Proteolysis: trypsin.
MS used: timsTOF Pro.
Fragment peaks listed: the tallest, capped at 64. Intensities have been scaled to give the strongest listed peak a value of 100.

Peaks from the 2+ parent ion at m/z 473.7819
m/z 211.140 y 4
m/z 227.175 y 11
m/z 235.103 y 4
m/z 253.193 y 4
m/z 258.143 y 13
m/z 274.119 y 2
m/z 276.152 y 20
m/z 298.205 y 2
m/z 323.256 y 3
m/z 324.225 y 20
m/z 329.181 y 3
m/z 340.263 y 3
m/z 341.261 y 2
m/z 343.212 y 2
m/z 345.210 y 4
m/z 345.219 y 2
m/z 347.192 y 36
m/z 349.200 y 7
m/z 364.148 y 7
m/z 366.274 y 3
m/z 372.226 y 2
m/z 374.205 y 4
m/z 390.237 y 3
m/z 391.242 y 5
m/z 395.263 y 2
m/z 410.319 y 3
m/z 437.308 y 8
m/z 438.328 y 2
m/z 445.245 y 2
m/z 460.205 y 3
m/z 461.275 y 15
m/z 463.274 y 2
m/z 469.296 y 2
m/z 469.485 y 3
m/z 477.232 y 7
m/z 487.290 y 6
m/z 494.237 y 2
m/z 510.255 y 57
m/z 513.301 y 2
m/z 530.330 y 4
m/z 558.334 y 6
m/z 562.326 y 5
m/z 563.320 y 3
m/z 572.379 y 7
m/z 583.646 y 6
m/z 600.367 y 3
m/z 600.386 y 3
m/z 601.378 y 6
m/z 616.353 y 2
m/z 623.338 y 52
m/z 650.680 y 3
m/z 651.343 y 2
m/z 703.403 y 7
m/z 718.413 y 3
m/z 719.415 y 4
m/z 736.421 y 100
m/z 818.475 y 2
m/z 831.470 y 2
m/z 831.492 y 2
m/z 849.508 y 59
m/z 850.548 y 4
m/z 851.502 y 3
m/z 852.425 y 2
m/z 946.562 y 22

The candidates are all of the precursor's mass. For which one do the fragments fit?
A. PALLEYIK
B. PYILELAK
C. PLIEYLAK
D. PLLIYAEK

D, namely PLLIYAEK. Count the b and y ions that match: 2 for A, 3 for B, 5 for C and 10 for D.

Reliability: very strong
Peak annotations:
- 211.14: b(2)
- 227.18: int LL
- 258.14: y(2)-H2O
- 276.15: y(2)
- 324.23: b(3)
- 329.18: y(3)-H2O
- 347.19: y(3)
- 364.15: int YAE
- 390.24: int LIY
- 437.31: b(4)
- 461.28: int LIYA
- 477.23: int IYAE
- 510.26: y(4)
- 572.38: a(5)
- 600.37: b(5)
- 623.34: y(5)
- 718.41: y(6)-H2O
- 736.42: y(6)
- 831.49: y(7)-H2O
- 849.51: y(7)
- 946.56: prec